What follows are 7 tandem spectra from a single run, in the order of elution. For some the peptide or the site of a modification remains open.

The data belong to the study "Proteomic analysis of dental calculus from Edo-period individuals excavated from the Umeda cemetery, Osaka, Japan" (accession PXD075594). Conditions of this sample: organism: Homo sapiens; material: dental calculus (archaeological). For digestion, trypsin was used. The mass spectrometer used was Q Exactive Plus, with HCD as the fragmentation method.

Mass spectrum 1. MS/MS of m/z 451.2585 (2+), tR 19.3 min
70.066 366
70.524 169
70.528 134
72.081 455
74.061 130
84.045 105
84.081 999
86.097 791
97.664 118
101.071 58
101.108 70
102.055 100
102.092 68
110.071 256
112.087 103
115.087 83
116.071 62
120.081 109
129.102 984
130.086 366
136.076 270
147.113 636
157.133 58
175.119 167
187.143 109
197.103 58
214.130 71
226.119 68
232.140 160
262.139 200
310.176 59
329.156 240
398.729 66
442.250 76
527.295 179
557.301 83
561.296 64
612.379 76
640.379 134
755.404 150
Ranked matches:
* GRN(deam)VVLDK, 99%
Mass error: -0.5 ppm | Cleavages seen: 5 of 7
What each peak is: 147.113 y1; 262.139 y2; 214.130 b2; 329.156 b3; 527.295 b5; 640.379 b6; 755.404 b7; 129.102 y1-18; 130.086 y1-17; 197.103 b2-17; 612.379 a6; 442.250 parent-18(2+); 72.081 immonium V; 84.081 immonium K-17; 86.097 immonium L/I; 101.108 immonium K; 112.087 immonium R-17

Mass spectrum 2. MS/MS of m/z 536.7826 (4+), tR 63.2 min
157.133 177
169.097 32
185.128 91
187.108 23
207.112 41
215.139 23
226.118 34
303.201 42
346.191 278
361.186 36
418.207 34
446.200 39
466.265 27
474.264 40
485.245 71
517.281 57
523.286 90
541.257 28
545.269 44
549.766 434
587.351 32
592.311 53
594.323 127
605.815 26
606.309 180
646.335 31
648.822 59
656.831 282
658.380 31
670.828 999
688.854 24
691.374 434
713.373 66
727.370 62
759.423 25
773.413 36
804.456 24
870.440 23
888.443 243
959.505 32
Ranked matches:
* TGRNPRTGEEIQ(deam)IPAGYGVK, 90%
Mass error: -0.4 ppm | Cleavages seen: 9 of 19
What each peak is: 303.201 y3; 466.265 y4; 523.286 y5; 594.323 y6; 691.374 y7; 346.191 y7(2+); 804.456 y8; 485.245 b9(2+); 549.766 b10(2+); 606.309 b11(2+); 670.828 b12(2+); 727.370 b13(2+); 541.257 b10-17(2+); 169.097 internal PA; 226.118 internal PAG; 446.200 internal PAGYG; 545.269 internal PAGYGV

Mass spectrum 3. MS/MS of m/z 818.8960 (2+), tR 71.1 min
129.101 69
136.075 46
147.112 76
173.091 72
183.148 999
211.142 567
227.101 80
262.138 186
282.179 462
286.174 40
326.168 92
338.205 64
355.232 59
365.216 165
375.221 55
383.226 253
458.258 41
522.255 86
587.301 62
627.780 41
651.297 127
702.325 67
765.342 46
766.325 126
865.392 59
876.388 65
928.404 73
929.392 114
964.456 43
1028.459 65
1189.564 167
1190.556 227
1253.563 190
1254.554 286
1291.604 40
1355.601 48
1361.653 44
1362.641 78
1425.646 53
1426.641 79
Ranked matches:
* PIATPEVYN(deam)EM(ox)LDK, 98%
Mass error: +4.4 ppm | Cleavages seen: 11 of 13
What each peak is: 147.112 y1; 262.138 y2; 375.221 y3; 522.255 y4; 651.297 y5; 766.325 y6; 929.392 y7; 1028.459 y8; 1254.554 y10; 627.780 y10(2+); 1355.601 y11; 1426.641 y12; 211.142 b2; 282.179 b3; 383.226 b4; 129.101 y1-18; 458.258 y4-64; 587.301 y5-64; 702.325 y6-64; 865.392 y7-64; 964.456 y8-64; 1190.556 y10-64; 1291.604 y11-64; 1362.641 y12-64; 365.216 b4-18; 183.148 a2; 355.232 a4; 173.091 internal AT; 227.101 internal PE; 286.174 internal IAT; 326.168 internal PEV; 136.075 immonium Y

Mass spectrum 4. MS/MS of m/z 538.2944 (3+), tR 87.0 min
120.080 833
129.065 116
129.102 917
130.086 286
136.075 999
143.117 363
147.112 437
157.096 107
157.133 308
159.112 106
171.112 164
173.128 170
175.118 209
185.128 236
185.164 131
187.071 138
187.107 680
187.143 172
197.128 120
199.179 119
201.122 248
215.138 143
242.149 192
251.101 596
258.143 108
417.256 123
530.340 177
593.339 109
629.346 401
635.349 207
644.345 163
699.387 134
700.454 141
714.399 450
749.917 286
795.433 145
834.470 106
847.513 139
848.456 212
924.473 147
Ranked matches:
* DVGDHQLFGILGRGK isolated at M+1, 90%
Cleavages seen: 6 of 14
What each peak is: 147.112 y1; 417.256 y4; 530.340 y5; 700.454 y7; 847.513 y8; 699.387 y13(2+); 129.102 y1-18; 130.086 y1-17; 187.107 a2; 120.080 immonium F

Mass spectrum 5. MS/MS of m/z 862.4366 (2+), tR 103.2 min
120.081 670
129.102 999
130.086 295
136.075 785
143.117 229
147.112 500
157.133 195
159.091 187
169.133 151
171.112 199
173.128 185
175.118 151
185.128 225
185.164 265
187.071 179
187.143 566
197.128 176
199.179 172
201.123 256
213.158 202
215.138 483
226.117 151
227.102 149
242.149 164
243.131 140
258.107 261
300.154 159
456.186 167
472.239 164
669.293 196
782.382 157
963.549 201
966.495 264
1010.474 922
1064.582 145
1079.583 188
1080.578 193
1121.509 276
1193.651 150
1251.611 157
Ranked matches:
* TLAGEIQPMLC(cam)GSAFK isolated at M+1, 90%
Cleavages seen: 6 of 15
What each peak is: 147.112 y1; 669.293 y6; 782.382 y7; 1010.474 y9; 1251.611 y11; 215.138 b2; 472.239 b5; 129.102 y1-18; 130.086 y1-17; 1121.509 y10-17; 197.128 b2-18; 187.143 a2; 157.133 internal LA-28; 185.128 internal LA; 187.071 internal GE; 226.117 internal QP; 242.149 internal IQ; 243.131 internal EI; 258.107 internal AGE; 300.154 internal GEI; 120.081 immonium F

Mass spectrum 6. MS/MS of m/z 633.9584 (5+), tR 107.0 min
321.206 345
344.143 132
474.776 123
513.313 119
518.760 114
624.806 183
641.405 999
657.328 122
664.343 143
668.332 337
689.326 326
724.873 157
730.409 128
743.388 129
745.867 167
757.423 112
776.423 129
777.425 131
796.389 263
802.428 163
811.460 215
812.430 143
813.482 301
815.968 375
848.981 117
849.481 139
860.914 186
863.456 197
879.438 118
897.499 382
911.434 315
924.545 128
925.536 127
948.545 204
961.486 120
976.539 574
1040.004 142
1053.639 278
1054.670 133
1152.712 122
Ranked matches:
* LSLLTREYPPSIYGGAGVHVAQ(deam)LVPQLRK isolated at M+2, 70%
* none of these, 30%
What each peak is: 641.405 y5; 321.206 y5(2+); 1053.639 y9; 1152.712 y10; 815.968 y16(2+); 897.499 y17(2+); 813.482 b7; 976.539 b8; 948.545 a8

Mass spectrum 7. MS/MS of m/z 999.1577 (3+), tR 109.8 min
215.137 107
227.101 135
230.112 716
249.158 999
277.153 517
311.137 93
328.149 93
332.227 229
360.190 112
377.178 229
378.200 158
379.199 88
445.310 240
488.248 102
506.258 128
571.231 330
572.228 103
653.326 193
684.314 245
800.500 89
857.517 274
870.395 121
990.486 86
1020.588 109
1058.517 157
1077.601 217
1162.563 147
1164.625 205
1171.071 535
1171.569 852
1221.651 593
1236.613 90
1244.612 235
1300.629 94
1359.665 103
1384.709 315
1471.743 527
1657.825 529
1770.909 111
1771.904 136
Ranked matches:
* YITQFPETN(deam)EIWSYGSGYGGNALLGKK isolated at M+1, 75%
* YITQFPETNEIWSYGSGYGGNALLGKK isolated at M+2, 15%
Either deamidation, or the instrument picked a heavier isotope.
What each peak is (best match): 332.227 y3; 445.310 y4; 800.500 y8; 857.517 y9; 1020.588 y10; 1077.601 y11; 1164.625 y12; 1221.651 y13; 1384.709 y14; 1471.743 y15; 1657.825 y16; 1770.909 y17; 1058.517 y20(2+); 1171.569 y22(2+); 1359.665 y25(2+); 277.153 b2; 378.200 b3; 506.258 b4; 653.326 b5; 1162.563 y22-18(2+); 1300.629 y24-17(2+); 360.190 b3-18; 488.248 b4-18; 249.158 a2; 215.137 internal IT; 227.101 internal PE; 230.112 internal TQ; 328.149 internal PET; 377.178 internal TQF; 1771.904 y17 iso1